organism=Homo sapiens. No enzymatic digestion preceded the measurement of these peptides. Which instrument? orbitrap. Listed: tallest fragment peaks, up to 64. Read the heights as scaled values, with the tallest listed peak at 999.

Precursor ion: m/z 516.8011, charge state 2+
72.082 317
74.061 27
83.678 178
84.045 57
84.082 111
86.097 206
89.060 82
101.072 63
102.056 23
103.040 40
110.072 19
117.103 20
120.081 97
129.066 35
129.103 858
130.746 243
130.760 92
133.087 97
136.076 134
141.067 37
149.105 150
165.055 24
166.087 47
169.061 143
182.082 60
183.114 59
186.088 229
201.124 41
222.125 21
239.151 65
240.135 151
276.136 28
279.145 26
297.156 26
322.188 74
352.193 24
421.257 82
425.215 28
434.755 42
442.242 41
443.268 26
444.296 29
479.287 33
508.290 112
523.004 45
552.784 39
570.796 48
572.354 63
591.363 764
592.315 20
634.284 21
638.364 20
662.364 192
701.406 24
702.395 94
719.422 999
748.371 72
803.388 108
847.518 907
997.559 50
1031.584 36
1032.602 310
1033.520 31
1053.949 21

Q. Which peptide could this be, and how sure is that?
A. GQKQGIVRF
Match confidence: high

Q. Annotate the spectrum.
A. 72.082 (V immonium), 84.045 (Q-NH3 immonium), 84.082 (K-NH3 immonium), 86.097 (L/I immonium), 101.072 (Q immonium), 120.081 (F immonium), 166.087 (y(1)), 169.061 (b(2)-NH3), 186.088 (b(2)), 297.156 (b(3)-NH3), 322.188 (y(2)), 421.257 (y(3)), 425.215 (b(4)-NH3), 442.242 (b(4)), 508.290 (parent-NH3++), 591.363 (y(5)), 702.395 (y(6)-NH3), 719.422 (y(6)), 847.518 (y(7)), 1032.602 (parent)

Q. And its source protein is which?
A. CAP-Gly domain-containing linker protein 3 (CLIP3, Q96DZ5), residues 426 to 434.

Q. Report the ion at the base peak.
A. The peak at m/z 719.422 is assigned to y(6), which represents the last 6 residues (QGIVRF), charge 1+.

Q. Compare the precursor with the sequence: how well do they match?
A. Error in ppm: 0.0 (calculated m/z 516.8011).

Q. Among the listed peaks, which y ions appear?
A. y1, y2, y3, y5, y6 and y7.